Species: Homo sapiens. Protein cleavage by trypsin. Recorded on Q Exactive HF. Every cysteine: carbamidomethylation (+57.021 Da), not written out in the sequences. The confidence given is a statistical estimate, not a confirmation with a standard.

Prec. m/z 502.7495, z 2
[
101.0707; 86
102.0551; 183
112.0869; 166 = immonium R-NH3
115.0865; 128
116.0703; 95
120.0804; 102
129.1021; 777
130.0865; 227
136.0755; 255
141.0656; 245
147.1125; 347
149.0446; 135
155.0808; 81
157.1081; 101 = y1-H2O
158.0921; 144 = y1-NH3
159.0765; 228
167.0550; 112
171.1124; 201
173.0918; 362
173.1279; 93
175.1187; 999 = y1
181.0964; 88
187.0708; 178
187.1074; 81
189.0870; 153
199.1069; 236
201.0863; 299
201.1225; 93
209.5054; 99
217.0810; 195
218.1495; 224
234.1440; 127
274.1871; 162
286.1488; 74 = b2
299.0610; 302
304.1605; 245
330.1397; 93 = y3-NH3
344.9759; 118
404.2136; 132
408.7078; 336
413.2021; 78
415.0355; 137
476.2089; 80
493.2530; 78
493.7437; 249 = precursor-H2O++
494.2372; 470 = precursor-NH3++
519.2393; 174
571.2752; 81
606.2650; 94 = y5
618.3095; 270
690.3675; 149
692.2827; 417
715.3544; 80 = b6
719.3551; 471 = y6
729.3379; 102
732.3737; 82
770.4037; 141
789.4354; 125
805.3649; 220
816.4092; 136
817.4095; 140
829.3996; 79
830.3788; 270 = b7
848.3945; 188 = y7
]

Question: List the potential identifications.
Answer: RQ(+0.98)ICVGDR (very strong, 99%)

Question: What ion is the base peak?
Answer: The peak at m/z 175.1187 is y1: the last residue (R), charge 1+.

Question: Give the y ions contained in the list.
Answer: y1, y5, y6 and y7.